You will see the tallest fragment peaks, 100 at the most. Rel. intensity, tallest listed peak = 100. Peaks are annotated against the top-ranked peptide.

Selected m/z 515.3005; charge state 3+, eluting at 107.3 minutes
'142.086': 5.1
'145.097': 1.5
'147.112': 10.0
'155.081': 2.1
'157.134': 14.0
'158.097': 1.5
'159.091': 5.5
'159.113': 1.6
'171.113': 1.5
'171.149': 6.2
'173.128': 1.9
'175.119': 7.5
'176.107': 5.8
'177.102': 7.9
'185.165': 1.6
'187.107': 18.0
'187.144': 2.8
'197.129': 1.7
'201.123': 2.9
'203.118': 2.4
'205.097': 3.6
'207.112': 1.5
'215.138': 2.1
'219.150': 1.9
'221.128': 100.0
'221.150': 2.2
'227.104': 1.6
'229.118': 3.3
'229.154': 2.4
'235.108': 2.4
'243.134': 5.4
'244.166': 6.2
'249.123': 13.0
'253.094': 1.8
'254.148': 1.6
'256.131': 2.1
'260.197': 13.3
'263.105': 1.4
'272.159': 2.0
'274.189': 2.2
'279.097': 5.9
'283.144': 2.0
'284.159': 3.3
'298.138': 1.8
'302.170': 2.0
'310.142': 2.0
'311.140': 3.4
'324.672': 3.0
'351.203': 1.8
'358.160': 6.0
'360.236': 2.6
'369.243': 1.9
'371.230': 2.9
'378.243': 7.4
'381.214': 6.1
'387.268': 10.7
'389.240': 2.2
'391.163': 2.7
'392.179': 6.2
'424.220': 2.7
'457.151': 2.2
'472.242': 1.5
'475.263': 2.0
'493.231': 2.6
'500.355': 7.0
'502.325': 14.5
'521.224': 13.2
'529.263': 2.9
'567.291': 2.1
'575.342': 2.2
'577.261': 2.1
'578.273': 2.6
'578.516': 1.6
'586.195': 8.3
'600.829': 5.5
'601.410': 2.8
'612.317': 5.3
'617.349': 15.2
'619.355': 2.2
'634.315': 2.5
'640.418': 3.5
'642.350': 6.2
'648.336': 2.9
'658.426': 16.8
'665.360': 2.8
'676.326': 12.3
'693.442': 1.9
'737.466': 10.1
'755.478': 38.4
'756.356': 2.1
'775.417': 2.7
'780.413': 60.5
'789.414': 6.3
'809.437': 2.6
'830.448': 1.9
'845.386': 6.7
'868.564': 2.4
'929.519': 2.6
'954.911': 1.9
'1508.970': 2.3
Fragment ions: 175.12: y_1, 177.10: a_2, 205.10: b_2, 254.15: int GTI-18, 256.13: int PGT, 272.16: int GTI, 274.19: y_2, 369.24: y_7-18^2, 378.24: y_7^2, 387.27: y_3, 391.16: b_4, 472.24: b_9^2, 500.36: y_4, 577.26: b_5, 601.41: y_5, 640.42: y_6-18, 648.34: a_6, 658.43: y_6, 676.33: b_6, 737.47: y_7-18, 755.48: y_7, 789.41: b_7, 868.56: y_8
Proposed peptide: FGGEK[Carboxymethyl]VLPGTIIVR (medium, 75%)

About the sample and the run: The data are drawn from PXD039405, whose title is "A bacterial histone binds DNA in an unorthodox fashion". Recorded for this sample: organism: Bdellovibrio bacteriovorus; material: cells; extract: whole cell extract; method: Q Exactive, HCD, 120 min gradient. enzyme=trypsin. Fragmentation was done with HCD.